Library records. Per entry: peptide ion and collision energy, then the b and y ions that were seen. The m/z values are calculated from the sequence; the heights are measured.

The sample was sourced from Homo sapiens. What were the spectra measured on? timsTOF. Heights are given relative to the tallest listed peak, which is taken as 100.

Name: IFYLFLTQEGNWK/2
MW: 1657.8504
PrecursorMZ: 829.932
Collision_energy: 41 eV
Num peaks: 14
261.160 65 b2
424.223 72 b3
504.257 35 y4
537.307 28 b4
633.299 77 y5
684.376 34 b5
761.358 28 y6
797.460 24 b6
862.405 66 y7
898.507 31 b7
975.489 48 y8
1026.566 66 b8
1122.558 100 y9
1398.705 36 y11

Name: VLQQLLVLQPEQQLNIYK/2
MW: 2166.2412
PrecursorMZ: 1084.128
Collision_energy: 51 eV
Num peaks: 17
341.218 39 b3
423.260 39 y3
469.277 54 b4
537.303 52 y4
582.361 63 b5
650.387 62 y5
695.445 100 b6
778.446 24 y6
794.513 65 b7
906.504 29 y7
907.598 55 b8
1035.547 47 y8
1035.656 46 b9
1132.600 21 y9
1260.658 82 y10
1373.742 15 y11
1472.811 31 y12

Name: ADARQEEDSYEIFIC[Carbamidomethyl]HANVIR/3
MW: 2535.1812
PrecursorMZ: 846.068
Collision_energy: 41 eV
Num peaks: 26
355.209 82 y6^2+
435.224 86 y7^2+
458.194 50 b8^2+
501.314 76 y4
542.268 17 b5
565.300 43 y9^2+
572.352 60 y5
583.241 100 b10^2+
621.842 92 y10^2+
647.763 36 b11^2+
686.364 46 y11^2+
704.305 68 b12^2+
709.410 46 y6
777.839 60 b13^2+
800.353 60 b7
811.411 61 y13^2+
869.441 67 y7
914.396 65 b15^2+
915.380 46 b8
982.525 42 y8
1002.412 44 b9
1129.594 64 y9
1175.566 34 y19^2+
1181.542 50 b20^2+
1294.518 59 b11
1407.602 29 b12

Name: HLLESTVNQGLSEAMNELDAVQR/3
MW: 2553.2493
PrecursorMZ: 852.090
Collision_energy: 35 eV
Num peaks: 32
303.178 49 y2
341.182 55 b6^2+
402.246 42 y3
473.283 40 y4
493.277 37 b4
540.278 35 b10^2+
580.309 25 b5
588.310 56 y5
596.820 58 b11^2+
640.336 65 b12^2+
681.357 36 b6
701.394 44 y6
738.362 100 y13^2+
740.376 48 b14^2+
766.872 35 y14^2+
780.425 31 b7
830.437 31 y7
887.923 78 y16^2+
894.468 30 b8
927.439 61 b17^2+
944.480 72 y8
1022.527 39 b9
1031.497 75 y19^2+
1041.494 26 b19^2+
1075.520 37 y9
1079.548 19 b10
1126.547 46 b21^2+
1152.560 44 y21^2+
1190.576 6 b22^2+
1192.632 27 b11
1279.664 39 b12
1362.632 41 y12

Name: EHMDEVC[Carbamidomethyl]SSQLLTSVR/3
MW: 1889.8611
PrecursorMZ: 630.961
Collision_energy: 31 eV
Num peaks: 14
361.219 35 y3
462.267 40 y4
575.351 100 y5
602.224 33 b10^2+
642.219 41 b5
658.766 32 b11^2+
688.435 42 y6
741.287 32 b6
816.494 23 y7
901.318 43 b7
988.350 21 b8
990.558 19 y9
1075.382 27 b9
1203.441 19 b10

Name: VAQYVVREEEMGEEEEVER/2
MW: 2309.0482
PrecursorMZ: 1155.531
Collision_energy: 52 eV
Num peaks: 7
462.235 60 b4
532.273 65 y4
661.315 100 y5
790.358 61 y6
1107.462 56 y9
1203.600 11 b10
1236.505 83 y10

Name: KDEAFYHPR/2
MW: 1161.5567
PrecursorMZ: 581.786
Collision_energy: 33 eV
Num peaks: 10
244.129 71 b2
272.172 100 y2
409.231 6 y3
444.209 29 b4
572.294 57 y4
591.277 74 b5
719.362 35 y5
790.399 37 y6
919.442 52 y7
1034.469 66 y8

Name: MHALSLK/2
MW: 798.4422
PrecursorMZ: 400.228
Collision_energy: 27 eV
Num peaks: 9
260.197 24 y2
269.107 33 b2
340.144 13 b3
347.229 49 y3
453.228 37 b4
460.313 22 y4
531.350 100 y5
540.260 42 b5
668.409 21 y6

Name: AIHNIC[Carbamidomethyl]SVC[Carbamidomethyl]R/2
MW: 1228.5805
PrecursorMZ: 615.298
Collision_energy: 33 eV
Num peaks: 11
322.187 54 b3
434.218 29 y3
436.230 44 b4
521.250 29 y4
549.314 9 b5
681.281 100 y5
794.365 69 y6
796.377 43 b7
908.408 53 y7
1045.467 73 y8
1055.476 5 b9

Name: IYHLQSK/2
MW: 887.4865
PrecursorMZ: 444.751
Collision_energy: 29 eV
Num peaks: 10
234.145 34 y2
277.155 25 b2
362.203 39 y3
414.214 62 b3
475.287 70 y4
527.298 31 b4
612.346 100 y5
655.356 40 b5
742.388 18 b6
775.410 36 y6